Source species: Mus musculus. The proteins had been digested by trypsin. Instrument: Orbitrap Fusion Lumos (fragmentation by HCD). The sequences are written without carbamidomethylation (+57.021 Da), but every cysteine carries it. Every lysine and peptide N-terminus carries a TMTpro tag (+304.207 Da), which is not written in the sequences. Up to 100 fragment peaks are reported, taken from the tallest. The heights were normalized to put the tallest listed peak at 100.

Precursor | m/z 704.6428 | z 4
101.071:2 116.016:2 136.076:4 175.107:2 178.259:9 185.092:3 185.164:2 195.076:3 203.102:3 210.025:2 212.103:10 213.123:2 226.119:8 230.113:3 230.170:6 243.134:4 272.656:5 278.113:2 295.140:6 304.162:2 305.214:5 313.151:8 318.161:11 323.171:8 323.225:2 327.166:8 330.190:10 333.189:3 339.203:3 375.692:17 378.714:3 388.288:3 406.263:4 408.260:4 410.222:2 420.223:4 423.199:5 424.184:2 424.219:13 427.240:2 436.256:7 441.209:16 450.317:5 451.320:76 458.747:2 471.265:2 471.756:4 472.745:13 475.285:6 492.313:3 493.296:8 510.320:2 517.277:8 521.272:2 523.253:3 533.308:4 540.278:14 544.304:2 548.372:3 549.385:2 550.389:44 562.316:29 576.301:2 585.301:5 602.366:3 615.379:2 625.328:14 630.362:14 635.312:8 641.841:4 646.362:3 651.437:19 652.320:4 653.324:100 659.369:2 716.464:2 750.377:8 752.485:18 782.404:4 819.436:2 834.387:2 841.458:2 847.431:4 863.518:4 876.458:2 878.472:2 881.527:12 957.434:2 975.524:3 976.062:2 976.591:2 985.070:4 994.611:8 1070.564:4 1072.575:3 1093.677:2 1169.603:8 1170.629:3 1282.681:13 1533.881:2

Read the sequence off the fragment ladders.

Precursor m/z 704.6428 at 4+ works out to 2814.542 Da neutral mass.

y series, reading in from the C-terminus, initial value water plus a proton (19.018):
y1 451.320: +432.302 = K(+304.21)
y2 550.389: +99.069 = V
y3 651.437: +101.048 = T
y4 752.485: +101.048 = T
y5 881.527: +129.042 = E
y6 994.611: +113.084 = L/I
y7 1093.677: +99.066 = V
y 1533.881: +440.204 = an open gap
What remains between the final y ion and the whole peptide (MH+)? 1281.67 = an open gap

Take a proton (1.007) as the start and read the b series from the N-terminus:
b1 406.263: +405.256 = T with the terminal +304.21
b2 493.296: +87.033 = S
b3 653.324: +160.028 = C(+57.02)
b4 750.377: +97.053 = P
b5 847.431: +97.054 = P
b 1169.603: +322.172 = an open gap
b 1282.681: +113.078 = L/I

Putting the steps together: TSCPP{322.172}L{440.204}VLETTVK. This is not a full sequence. Leu and Ile weigh the same, so both are written L.

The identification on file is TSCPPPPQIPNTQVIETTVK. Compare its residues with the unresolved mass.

322.172: PPQ, 322.164 by calculation
440.204: PNTQ, 440.202 by calculation
The peptide's calculated mass is 2814.545 Da.

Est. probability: 99%
What each peak is:
101.07: imm. Q
175.11: internal TT-CO
185.09: internal TT-H2O
203.10: internal TT
212.10: internal PN
226.12: internal PQ
230.11: internal TQ
243.13: internal IE
295.14: internal PNT-H2O
305.21: whole tag
313.15: internal PNT
323.17: internal PPQ
339.20: internal PQI
406.26: b(1)
420.22: internal PPPQ
436.26: internal PPQI
441.21: internal PNTQ
451.32: y(1)
475.29: b(2)-H2O
493.30: b(2)
517.28: internal PPPPQ
533.31: internal PPPQI
540.28: internal PNTQV
550.39: y(2)
602.37: y(8)-H2O++
625.33: a(3)
630.36: internal PPPPQI
635.31: b(3)-H2O
651.44: y(3)
653.32: b(3)
750.38: b(4)
752.49: y(4)
819.44: a(5)
847.43: b(5)
863.52: y(5)-H2O
881.53: y(5)
976.06: y(15)-H2O++
976.59: y(6)-H2O
985.07: y(15)++
994.61: y(6)
1093.68: y(7)
1169.60: b(8)
1282.68: b(9)
1533.88: y(11)